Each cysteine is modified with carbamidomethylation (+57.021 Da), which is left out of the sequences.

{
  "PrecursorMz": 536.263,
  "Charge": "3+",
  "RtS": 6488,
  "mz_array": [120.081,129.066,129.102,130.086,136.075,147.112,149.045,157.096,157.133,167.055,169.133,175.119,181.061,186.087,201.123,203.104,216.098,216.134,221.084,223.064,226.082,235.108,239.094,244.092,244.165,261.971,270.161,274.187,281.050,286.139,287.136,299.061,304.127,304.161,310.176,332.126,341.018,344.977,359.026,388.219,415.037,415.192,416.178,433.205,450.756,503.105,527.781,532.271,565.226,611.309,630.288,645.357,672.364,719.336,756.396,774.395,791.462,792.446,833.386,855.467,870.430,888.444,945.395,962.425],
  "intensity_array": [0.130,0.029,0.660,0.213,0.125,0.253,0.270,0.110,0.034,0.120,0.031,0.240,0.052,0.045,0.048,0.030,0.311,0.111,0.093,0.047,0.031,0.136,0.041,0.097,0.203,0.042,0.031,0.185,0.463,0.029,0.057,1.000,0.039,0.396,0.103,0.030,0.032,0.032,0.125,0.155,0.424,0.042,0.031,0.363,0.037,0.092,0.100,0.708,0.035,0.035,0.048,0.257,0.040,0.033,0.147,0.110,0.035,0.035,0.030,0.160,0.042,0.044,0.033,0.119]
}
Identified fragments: 175.119 [y1 +R] | 304.161 [y2 +E] | 433.205 [y3 +E] | 532.271 [y4 +V] | 645.357 [y5 +L] | 774.395 [y6 +E] | 888.444 [y7 +N] | 216.134 [b2 +SK] | 719.336 [b7] | 833.386 [b8 +N] | 962.425 [b9 +E] | 287.136 [y2-NH3] | 415.192 [y3-H2O] | 416.178 [y3-NH3] | 756.396 [y6-H2O] | 870.430 [y7-H2O] | 630.288 [b6-H2O] | 945.395 [b9-NH3] | 332.126 [internal MEA]
First choice: SKMEATANELVEER
How sure: 0.98
Molecular formula: C65H111N19O26S
Calculated monoisotopic mass: 1605.7668 Da
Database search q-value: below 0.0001
Neutral mass: 1605.767 Da

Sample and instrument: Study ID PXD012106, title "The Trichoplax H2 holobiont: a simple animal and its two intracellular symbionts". The sample is from Trichoplax sp. H2. For digestion, trypsin was used. Instrument and fragmentation method: Q Exactive, HCD.